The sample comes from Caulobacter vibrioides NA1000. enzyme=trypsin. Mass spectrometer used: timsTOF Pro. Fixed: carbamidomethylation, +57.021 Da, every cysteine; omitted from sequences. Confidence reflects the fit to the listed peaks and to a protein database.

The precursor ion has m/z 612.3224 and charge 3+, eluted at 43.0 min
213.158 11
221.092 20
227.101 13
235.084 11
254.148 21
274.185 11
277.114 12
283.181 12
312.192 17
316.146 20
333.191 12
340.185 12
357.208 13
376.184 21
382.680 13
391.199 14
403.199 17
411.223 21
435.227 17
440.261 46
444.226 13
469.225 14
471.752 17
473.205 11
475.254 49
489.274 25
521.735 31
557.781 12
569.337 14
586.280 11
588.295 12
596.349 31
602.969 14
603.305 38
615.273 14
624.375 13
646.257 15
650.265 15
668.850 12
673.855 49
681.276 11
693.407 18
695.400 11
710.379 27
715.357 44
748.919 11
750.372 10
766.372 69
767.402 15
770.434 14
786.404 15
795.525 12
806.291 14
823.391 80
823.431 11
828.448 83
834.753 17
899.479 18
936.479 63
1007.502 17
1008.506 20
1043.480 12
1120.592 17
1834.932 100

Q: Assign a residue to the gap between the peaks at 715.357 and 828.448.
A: Measured gap 113.091 versus residue mass 113.084: a match to leucine or isoleucine (L/I).

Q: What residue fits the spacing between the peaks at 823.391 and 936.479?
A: Gap 113.088: leucine or isoleucine (L/I), residue mass 113.084.

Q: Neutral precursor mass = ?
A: The m/z less the proton mass (1.00728), all multiplied by 3, is 1833.945 Da.

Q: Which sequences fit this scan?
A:
* VLFEPELALGYQVNDK 99%

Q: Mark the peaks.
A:
b2 213.158
internal GY 221.092
internal EP 227.101
internal PEL 340.185
y3 376.184
internal YQV 391.199
y7-H2O(2+) 403.199
internal PELA 411.223
internal EPEL 469.225
y4 475.254
b4 489.274
y5-NH3 586.280
y5 603.305
y12(2+) 673.855
b6 715.357
y6 766.372
y7 823.391
b7 828.448
b8 899.479
y8 936.479
y9 1007.502
y9 M+1 1008.506
y10 1120.592

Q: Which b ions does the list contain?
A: b2, b4, b6, b7 and b8.